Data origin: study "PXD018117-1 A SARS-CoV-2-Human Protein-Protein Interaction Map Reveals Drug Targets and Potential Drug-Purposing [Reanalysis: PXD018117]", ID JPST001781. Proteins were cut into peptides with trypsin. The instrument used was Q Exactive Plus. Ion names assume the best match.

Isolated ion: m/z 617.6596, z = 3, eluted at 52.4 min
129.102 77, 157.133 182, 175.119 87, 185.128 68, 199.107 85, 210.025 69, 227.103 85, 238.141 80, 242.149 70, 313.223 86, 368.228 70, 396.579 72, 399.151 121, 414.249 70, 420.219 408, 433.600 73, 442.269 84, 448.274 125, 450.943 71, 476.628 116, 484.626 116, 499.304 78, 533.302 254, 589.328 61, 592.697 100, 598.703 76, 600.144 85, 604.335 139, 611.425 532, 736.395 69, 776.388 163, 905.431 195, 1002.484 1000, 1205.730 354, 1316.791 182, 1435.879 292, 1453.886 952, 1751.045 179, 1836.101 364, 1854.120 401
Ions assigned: 175.119 = y1 | 420.219 = y4 | 533.302 = y5 | 604.335 = y6 | 776.388 = y8 | 905.431 = y9 | 1002.484 = y10 | 185.128 = b2 | 242.149 = b3 | 442.269 = b5 | 589.328 = b6 | 736.395 = b7 | 157.133 = a2 | 399.151 = internal PEGD
Plausible peptides: {"ALGVTFFLPEGDAISASR": "secure, 99%"}
Elemental formula: C84H131N21O26
Calculated mass: 1849.9574 Da
Error: -0.2 ppm
Intensity explained: 38%
Bond coverage: 12 of 17
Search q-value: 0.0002
Residues whose order the peaks leave open: A1-L2, V4-T5, G11-D12, S15-S17